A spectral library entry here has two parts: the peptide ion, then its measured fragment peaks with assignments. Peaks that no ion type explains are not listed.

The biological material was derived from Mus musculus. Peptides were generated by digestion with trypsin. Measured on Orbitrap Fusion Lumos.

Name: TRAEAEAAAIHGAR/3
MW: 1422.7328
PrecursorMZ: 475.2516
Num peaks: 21
110.071 88 imm H
158.092 25 y_1-NH3
175.119 63 y_1
195.087 13 int HG
220.621 55 y_4++
246.156 25 y_2
303.177 64 y_3
423.209 17 y_4-NH3
440.236 100 y_4
458.235 26 b_4
553.320 44 y_5
624.356 42 y_6
630.319 24 a_6
658.314 91 b_6
695.393 31 y_7
701.357 23 a_7
729.351 68 b_7
766.430 14 y_8
800.388 54 b_8
843.429 56 a_9
871.424 56 b_9
Chance of being right: 0.99

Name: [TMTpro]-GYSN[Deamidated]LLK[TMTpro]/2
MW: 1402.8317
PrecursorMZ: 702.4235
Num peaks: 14
136.075 25 imm Y
305.214 64 whole tag
362.235 27 b_1
451.319 100 y_1
497.303 16 a_2
525.298 19 b_2
564.403 34 y_2
612.330 20 b_3
677.487 69 y_3
727.357 86 b_4
792.513 16 y_4
840.440 23 b_5
879.544 8 y_5
953.523 11 b_6
Chance of being right: 0.99

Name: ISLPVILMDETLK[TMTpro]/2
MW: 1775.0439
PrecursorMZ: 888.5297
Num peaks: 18
201.123 12 b_2
280.165 15 int SLP-H2O
296.196 21 b_3-H2O
298.175 11 int SLP
305.214 30 whole tag
310.212 85 int LPV
397.244 10 int SLPV
423.296 28 int LPVI
451.319 100 y_1
492.317 23 b_5-H2O
564.403 37 y_2
605.400 8 b_6-H2O
665.450 31 y_3
794.492 24 y_4
909.518 33 y_5
1040.557 45 y_6
1153.640 26 y_7
1266.724 8 y_8
Chance of being right: 0.99

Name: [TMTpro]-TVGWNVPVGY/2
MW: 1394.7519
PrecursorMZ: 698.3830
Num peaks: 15
136.075 25 imm Y
159.091 30 imm W
182.081 15 y_1
239.102 19 y_2
254.150 33 int PVG
305.214 56 whole tag
311.171 36 int NVP
406.261 56 b_1
435.223 57 y_4
505.330 51 b_2
562.351 100 b_3
720.435 27 a_4
748.429 29 b_4
834.476 14 a_5
862.471 77 b_5
Chance of being right: 0.99